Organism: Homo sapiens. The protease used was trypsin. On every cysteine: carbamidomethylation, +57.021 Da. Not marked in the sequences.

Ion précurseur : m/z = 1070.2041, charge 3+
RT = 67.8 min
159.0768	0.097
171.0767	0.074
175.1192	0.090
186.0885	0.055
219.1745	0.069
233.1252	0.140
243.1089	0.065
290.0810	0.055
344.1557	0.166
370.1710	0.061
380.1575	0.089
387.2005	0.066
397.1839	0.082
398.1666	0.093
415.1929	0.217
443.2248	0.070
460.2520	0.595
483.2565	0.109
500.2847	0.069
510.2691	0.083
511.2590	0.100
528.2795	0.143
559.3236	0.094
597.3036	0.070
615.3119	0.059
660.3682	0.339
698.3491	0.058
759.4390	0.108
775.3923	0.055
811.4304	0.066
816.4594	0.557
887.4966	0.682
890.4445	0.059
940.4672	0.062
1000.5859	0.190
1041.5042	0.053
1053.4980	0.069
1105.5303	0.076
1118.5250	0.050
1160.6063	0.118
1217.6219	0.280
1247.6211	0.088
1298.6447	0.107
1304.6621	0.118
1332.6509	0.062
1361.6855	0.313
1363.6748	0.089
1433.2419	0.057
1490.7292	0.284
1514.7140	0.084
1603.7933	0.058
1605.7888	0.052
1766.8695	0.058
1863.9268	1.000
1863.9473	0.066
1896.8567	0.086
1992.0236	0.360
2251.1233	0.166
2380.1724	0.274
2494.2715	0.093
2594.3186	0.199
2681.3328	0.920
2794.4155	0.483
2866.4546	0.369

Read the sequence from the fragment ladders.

A neutral mass of 3207.590 Da follows from the precursor at m/z 1070.2041 with charge 3+.

In the y series, reading runs from the C-terminus and begins at water plus a proton (19.018):
y1 175.1192: +156.1014 = R
y ion 460.2520: +285.1328 = a gap that could be E + R, or V + W
y ion 559.3236: +99.0716 = V
y ion 660.3682: +101.0446 = T
y ion 759.4390: +99.0708 = V
y ion 816.4594: +57.0204 = G
y ion 887.4966: +71.0372 = A
y ion 1000.5859: +113.0893 = L/I
y ion 1160.6063: +160.0204 = C(+57.02)
y ion 1217.6219: +57.0156 = G
y ion 1304.6621: +87.0402 = S
y ion 1361.6855: +57.0234 = G
y ion 1490.7292: +129.0437 = E
y ion 1603.7933: +113.0641 = L/I
y ion 1766.8695: +163.0762 = Y
y ion 1863.9268: +97.0573 = P
y ion 1992.0236: +128.0968 = K
y ion 2251.1233: +259.0997 = a gap that could be C(+57.02) + V, or M + Q
y ion 2380.1724: +129.0491 = E
y ion 2594.3186: +214.1462 = a gap that could be L/I + T
y ion 2681.3328: +87.0142 = S
y ion 2794.4155: +113.0827 = L/I
Subtracting the last y ion from MH+: 414.18 = an open gap

Reading the b ions from the N-terminus, with a proton (1.007) as the start:
b2 159.0768: +158.0695 = a gap that could be A + S, or G + T
b4 344.1557: +185.0789 = a gap that could be A + N, or G + Q
b5 415.1929: +71.0372 = A
b6 528.2795: +113.0866 = L/I
b7 615.3119: +87.0324 = S
b ion 1118.5250: +503.2131 = an open gap
b ion 1605.7888: +487.2638 = an open gap

Joining the ladders at b 1118.5250 and y 2251.1233: 160.04 = C(+57.02)
Joining the ladders at b 1118.5250 and y 1992.0236: 99.06 = V

That gives <158.0695><185.0789>ALS<214.1462>ECVKPYLEGSGCLAGVTV<285.1328>R; these steps do not settle the rest. Leu and Ile weigh the same, so both are written L.

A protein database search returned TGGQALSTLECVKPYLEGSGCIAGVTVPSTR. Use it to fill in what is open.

Gap 158.0695 -> TG (158.069)
Gap 185.0789 -> GQ (185.080)
Gap 214.1462 -> TL (214.132)
Gap 285.1328 -> PST (285.132)
Whole peptide: calculated 3207.590 Da, measured 3207.590.

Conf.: very high, 99%
Peak identities: 1863.9268 y18, 2681.3328 y25, 887.4966 y9, 460.2520 y4, 816.4594 y8, 2794.4155 y26, 1992.0236 y19, 660.3682 y6, 1361.6855 y14, 1490.7292 y15, 1217.6219 y12, 2380.1724 y22, 415.1929 b5, 2594.3186 y24, 1000.5859 y10, 2251.1233 y21, 344.1557 b4, 528.2795 b6, 1160.6063 y11, 1304.6621 y13, 759.4390 y7, 511.2590 b6-NH3, 159.0768 b2, 559.3236 y5, 398.1666 b5-NH3, 175.1192 y1, 510.2691 b6-H2O, 397.1839 b5-H2O, 443.2248 y4-NH3, 597.3036 b7-H2O, 500.2847 a6, 811.4304 b9-H2O, 387.2005 a5, 243.1089 GGQ internal, 1332.6509 y25-NH3++, 940.4672 b10-H2O, 615.3119 b7, 698.3491 b8-H2O, 1603.7933 y16, 1766.8695 y17, 1433.2419 y27++, 186.0885 GQ internal, 290.0810 EC internal, 1605.7888 b15, 1118.5250 b11